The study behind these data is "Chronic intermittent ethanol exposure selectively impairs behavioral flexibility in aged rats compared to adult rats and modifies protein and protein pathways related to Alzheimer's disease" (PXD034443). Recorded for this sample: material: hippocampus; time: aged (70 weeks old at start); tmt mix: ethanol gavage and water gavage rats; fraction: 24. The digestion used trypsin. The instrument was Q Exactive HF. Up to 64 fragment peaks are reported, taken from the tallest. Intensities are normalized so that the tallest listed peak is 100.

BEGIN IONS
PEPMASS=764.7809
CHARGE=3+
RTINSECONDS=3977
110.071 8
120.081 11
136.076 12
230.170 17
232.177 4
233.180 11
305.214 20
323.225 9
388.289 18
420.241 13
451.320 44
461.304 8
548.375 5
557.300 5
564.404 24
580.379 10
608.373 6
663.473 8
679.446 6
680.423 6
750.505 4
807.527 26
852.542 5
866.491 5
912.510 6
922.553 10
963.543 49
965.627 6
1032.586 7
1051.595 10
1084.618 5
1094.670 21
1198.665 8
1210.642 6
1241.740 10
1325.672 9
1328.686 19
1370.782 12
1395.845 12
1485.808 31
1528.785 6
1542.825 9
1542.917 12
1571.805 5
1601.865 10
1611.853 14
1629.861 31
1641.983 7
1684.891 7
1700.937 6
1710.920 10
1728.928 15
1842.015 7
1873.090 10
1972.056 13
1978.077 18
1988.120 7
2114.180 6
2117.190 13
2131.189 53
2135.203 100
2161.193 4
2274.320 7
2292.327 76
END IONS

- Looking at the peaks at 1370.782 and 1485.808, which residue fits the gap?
  Delta = 115.026; match: aspartate (D) (residue mass 115.027).

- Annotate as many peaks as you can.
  {"451.320": "y1 +K[TMTpro]", "564.404": "y2 +L", "663.473": "y3 +V", "750.505": "y4 +S", "807.527": "y5 +G", "922.553": "y6 +D", "1051.595": "y7 +E", "1198.665": "y8 +F", "1873.090": "y11 +K[TMTpro]LE", "420.241": "b1 +[TMTpro]-D", "852.542": "b2 +K[TMTpro]", "965.627": "b3 +L", "1094.670": "b4 +E", "1241.740": "b5 +F", "1370.782": "b6 +E", "1485.808": "b7 +D", "1542.825": "b8 +G", "1629.861": "b9 +S", "1728.928": "b10 +V", "1842.015": "b11 +L", "1611.853": "b9-H2O", "1710.920": "b10-H2O", "912.510": "b11-H2O++", "1601.865": "a9", "1700.937": "a10", "2292.327": "precursor", "120.081": "imm(F)", "305.214": "cleaved tag"}

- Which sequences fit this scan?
  [TMTpro]-DK[TMTpro]LEFEDGSVLK[TMTpro]
Chance of being right: 0.99

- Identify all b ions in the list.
  b1, b2, b3, b4, b5, b6, b7, b8, b9, b10 and b11.

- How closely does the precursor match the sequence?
  Compared with the calculated m/z (764.7804), the error amounts to +0.6 ppm.